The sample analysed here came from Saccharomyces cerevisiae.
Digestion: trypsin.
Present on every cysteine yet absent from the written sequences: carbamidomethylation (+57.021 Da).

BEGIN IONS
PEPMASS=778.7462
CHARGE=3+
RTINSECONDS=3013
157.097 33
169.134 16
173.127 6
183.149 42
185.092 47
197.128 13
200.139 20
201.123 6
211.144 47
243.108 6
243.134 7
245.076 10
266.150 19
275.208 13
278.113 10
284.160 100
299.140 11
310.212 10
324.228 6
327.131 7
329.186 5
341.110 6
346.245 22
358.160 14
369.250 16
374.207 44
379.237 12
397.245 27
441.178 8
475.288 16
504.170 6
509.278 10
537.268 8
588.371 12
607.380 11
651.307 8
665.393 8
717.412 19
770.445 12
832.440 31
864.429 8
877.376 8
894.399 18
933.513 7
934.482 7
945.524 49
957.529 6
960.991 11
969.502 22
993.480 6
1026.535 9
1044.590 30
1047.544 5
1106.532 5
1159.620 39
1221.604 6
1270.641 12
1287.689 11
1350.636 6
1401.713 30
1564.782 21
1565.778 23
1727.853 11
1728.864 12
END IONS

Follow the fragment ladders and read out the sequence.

The precursor appears at m/z 778.7462 with charge 3+; its neutral mass is 2333.217 Da.

Starting from water plus a proton (19.018), the y series reads from the C-terminus:
y2 275.208: +256.190 = a mass that would fit K + K
y3 346.245: +71.037 = A
y4 475.288: +129.043 = E
y5 588.371: +113.083 = L/I
y6 717.412: +129.041 = E
y7 832.440: +115.028 = D
y8 945.524: +113.084 = L/I
y9 1044.590: +99.066 = V
y10 1159.620: +115.030 = D
y11 1287.689: +128.069 = Q
y12 1401.713: +114.024 = N
y13 1564.782: +163.069 = Y
y14 1727.853: +163.071 = Y
Difference between MH+ and the last y ion: 606.37 = a stretch that the mass alone does not identify

Start at 1.007 (a proton) and follow the b series from the N-terminus:
b2 185.092: +184.085 = perhaps P + S (order unknown)
b3 284.160: +99.068 = V
b4 397.245: +113.085 = L/I
b6 607.380: +210.135 = perhaps L/I + P (order unknown)
b7 770.445: +163.065 = Y
b8 933.513: +163.068 = Y
b9 1047.544: +114.031 = N

These steps get as far as [184.085 Da]VL[210.135 Da]YYNQDVLDELEA[256.190 Da], leaving the gaps open. Leu and Ile weigh the same, so both are written L.

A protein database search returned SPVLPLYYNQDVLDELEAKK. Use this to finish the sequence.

SP accounts for the 184.085 gap (calc. 184.085).
PL accounts for the 210.135 gap (calc. 210.137).
KK accounts for the 256.190 gap (calc. 256.190).
The peptide's calculated mass is 2333.215 Da.

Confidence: firm
Assignments: {"b(3)": 284.160, "y(8)": 945.524, "b(2)": 185.092, "LP internal": 211.144, "PLY internal": 374.207, "LP-CO internal": 183.149, "y(10)": 1159.620, "a(2)": 157.097, "y(7)": 832.440, "y(9)": 1044.590, "y(12)": 1401.713, "b(4)": 397.245, "y(13) isotope": 1565.778, "y(3)": 346.245, "y(16)++": 969.502, "y(13)": 1564.782, "AK internal": 200.139, "b(3)-H2O": 266.150, "y(6)": 717.412, "a(4)": 369.250, "y(4)": 475.288, "PV-CO internal": 169.134, "LDE internal": 358.160, "y(2)": 275.208, "PV internal": 197.128, "y(11)-NH3": 1270.641, "b(7)": 770.445, "b(15)-H2O": 1728.864, "b(4)-H2O": 379.237, "y(5)": 588.371, "YY-CO internal": 299.140, "b(6)": 607.380, "y(11)": 1287.689, "y(16)-NH3++": 960.991, "y(14)": 1727.853, "DE internal": 245.076, "YN internal": 278.113, "PVL internal": 310.212, "YYN internal": 441.178, "PLYY internal": 537.268, "y(14)++": 864.429, "EL internal": 243.134, "b(8)": 933.513, "YY internal": 327.131, "LPL internal": 324.228, "NQ internal": 243.108, "b(9)": 1047.544}